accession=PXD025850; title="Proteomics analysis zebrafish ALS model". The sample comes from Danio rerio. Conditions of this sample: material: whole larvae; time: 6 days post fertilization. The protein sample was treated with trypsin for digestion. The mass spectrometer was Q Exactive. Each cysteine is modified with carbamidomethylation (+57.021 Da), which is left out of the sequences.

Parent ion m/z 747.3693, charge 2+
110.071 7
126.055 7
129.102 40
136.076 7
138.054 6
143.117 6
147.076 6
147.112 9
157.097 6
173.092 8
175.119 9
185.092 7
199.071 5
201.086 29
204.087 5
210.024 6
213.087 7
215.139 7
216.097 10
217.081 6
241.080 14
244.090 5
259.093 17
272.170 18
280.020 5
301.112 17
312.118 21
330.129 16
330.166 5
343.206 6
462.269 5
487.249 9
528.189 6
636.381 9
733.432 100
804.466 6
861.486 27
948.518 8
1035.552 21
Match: EEAESSGAPPPVAPR
Chance of being right: 90%
Lower-ranked matches: none in contention
Mods: none | Precursor error: +5.5 ppm | Protein: Ubiquitin carboxyl-terminal hydrolase (usp5, Q1MT86) | Species: Danio rerio | Stretches of unproven order: P10-V12
Fragment annotation: {"733.432": "y7", "201.086": "internal EA", "861.486": "y9", "1035.552": "y11", "312.118": "b3-H2O", "272.170": "y2", "259.093": "b2", "330.129": "b3", "241.080": "b2-H2O", "216.097": "internal SGA", "175.119": "y1", "636.381": "y6", "948.518": "y10", "173.092": "internal EA-CO", "528.189": "b5-H2O", "804.466": "y8", "343.206": "y3", "217.081": "internal ES", "462.269": "internal PPPVA", "199.071": "internal ES-H2O"}